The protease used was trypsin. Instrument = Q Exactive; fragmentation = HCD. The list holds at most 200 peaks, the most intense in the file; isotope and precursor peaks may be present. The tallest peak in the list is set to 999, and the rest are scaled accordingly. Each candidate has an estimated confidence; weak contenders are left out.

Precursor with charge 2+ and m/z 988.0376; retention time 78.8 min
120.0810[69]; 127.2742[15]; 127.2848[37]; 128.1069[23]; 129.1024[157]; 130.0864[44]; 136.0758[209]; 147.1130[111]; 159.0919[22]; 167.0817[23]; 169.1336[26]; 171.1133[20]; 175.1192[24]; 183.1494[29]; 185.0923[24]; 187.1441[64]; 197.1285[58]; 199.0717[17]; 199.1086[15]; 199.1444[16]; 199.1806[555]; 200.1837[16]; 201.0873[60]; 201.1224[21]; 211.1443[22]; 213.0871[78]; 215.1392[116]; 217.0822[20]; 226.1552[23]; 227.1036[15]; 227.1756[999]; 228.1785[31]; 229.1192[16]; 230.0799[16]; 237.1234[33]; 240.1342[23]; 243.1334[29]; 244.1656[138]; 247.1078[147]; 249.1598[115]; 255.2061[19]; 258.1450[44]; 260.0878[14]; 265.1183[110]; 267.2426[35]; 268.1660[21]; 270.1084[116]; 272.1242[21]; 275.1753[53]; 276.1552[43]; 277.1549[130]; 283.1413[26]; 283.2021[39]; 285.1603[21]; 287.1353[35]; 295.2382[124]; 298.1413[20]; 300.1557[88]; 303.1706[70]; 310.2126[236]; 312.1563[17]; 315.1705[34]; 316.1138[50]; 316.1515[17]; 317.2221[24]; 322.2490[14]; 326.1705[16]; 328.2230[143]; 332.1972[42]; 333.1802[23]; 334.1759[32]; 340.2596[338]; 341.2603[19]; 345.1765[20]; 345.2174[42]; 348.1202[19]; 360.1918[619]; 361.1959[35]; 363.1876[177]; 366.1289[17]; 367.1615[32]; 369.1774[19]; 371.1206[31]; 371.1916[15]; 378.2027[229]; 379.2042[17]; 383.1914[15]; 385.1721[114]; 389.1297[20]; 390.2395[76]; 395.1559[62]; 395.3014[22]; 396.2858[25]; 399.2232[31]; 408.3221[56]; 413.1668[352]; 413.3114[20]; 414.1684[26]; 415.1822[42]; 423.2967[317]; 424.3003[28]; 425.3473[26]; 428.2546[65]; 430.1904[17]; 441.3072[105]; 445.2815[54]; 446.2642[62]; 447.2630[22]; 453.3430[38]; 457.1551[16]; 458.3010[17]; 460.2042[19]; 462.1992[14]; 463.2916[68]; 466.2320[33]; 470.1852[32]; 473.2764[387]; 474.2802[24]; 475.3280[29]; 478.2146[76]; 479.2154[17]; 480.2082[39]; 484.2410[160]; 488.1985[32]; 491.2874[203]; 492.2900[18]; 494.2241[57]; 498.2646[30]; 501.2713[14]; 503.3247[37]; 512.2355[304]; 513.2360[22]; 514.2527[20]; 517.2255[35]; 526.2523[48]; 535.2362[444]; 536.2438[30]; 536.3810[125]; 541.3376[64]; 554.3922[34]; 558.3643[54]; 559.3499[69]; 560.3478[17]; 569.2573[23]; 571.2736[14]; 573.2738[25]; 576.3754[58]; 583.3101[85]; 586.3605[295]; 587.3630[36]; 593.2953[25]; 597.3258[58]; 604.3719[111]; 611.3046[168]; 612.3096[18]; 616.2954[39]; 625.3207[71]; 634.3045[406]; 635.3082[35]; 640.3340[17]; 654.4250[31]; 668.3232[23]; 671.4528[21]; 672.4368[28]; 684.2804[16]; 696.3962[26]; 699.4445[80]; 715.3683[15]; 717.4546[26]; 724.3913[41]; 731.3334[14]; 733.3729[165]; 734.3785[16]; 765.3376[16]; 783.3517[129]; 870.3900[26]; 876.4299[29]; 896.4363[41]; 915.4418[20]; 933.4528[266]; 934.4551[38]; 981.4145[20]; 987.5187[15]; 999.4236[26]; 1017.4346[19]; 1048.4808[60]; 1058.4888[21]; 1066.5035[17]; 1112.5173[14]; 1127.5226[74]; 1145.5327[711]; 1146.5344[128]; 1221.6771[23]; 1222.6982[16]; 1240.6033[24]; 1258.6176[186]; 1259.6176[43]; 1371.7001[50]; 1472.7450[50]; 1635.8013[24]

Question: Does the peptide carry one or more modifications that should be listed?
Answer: Yes, as follows: methylation on E11.

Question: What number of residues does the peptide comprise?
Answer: Length: 18 residues.

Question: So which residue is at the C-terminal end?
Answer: K, that is, lysine.

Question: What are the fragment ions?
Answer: y1 +K at 147.1130; y2 +E at 276.1552; y3 +S at 363.1876; y4 +D at 478.2146; y5 +G at 535.2362; y6 +V at 634.3045; y7 +V at 733.3729; y8 +E[+14.0157] at 876.4299; y9 +G at 933.4528; y10 +D at 1048.4808; y11 +P at 1145.5327; y11(2+) at 573.2738; y12 +L at 1258.6176; y13 +I at 1371.7001; y14 +T at 1472.7450; y15 +Y at 1635.8013; b2 +LL at 227.1756; b3 +I at 340.2596; b4 +Y at 503.3247; b5 +T at 604.3719; b6 +I at 717.4546; y1-18 at 129.1024; y1-17 at 130.0864; y2-18 at 258.1450; y3-18 at 345.1765; y4-18 at 460.2042; y5-18 at 517.2255; y6-18 at 616.2954; y7-18 at 715.3683; y9-18 at 915.4418; y11-18 at 1127.5226; y12-18 at 1240.6033; b3-18 at 322.2490; b5-18 at 586.3605; b6-18 at 699.4445; a2 at 199.1806; a4 at 475.3280; a5 at 576.3754; int. LP-28 at 183.1494; int. PD-28 at 185.0923; int. TI-28 at 187.1441; int. TI-18 at 197.1285; int. SE-18 at 199.0717; int. VV at 199.1444; int. GE[+14.0157] at 201.0873; int. LP at 211.1443; int. PD at 213.0871; int. TI at 215.1392; int. SE at 217.0822; int. YT-28 at 237.1234; int. E[+14.0157]V at 243.1334; int. YT-18 at 247.1078; int. IY-28 at 249.1598; int. GDS at 260.0878; int. YT at 265.1183; int. PDG at 270.1084; int. VGD at 272.1242; int. IY at 277.1549; int. GE[+14.0157]V at 300.1557; int. TIL-18 at 310.2126; int. DGE[+14.0157] at 316.1138; int. LPD at 326.1705; int. TIL at 328.2230; int. IYT-18 at 360.1918; int. VVGD at 371.1916; int. IYT at 378.2027; int. LPDG at 383.1914; int. GDSE at 389.1297; int. LIY at 390.2395; int. GE[+14.0157]VV at 399.2232; int. PDGE[+14.0157] at 413.1668; int. DGE[+14.0157]V at 415.1822; int. LIYT at 491.2874; int. PDGE[+14.0157]V at 512.2355; int. PDGE[+14.0157]VV at 611.3046; immonium Y at 136.0758; a2+i at 200.1837; b2+i at 228.1785; b3+i at 341.2603; int. IYT-18+i at 361.1959; int. IYT+i at 379.2042; int. PDGE[+14.0157]+i at 414.1684; y4+i at 479.2154; int. LIYT+i at 492.2900; int. PDGE[+14.0157]V+i at 513.2360; y5+i at 536.2438; b5-18+i at 587.3630; int. PDGE[+14.0157]VV+i at 612.3096; y6+i at 635.3082; y7+i at 734.3785; y9+i at 934.4551; y11+i at 1146.5344; y12+i at 1259.6176

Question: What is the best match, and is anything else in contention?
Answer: {"LLIYTILPDGE[+14.0157]VVGDSEK": "90%"}